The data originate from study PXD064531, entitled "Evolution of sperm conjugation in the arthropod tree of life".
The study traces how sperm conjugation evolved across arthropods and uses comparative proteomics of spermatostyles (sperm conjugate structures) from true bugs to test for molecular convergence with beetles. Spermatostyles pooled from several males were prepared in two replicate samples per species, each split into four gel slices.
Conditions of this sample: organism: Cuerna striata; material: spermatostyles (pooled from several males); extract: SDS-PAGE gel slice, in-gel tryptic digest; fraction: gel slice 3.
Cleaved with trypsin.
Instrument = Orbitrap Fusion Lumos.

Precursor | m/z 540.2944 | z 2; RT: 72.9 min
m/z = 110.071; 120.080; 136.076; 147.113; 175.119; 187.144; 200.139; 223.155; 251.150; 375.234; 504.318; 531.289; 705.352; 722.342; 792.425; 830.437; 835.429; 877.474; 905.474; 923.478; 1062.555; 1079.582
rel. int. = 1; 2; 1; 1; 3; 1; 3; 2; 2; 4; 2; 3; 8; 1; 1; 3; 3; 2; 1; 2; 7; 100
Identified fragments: no ion series assigned
Suggested sequence: unidentified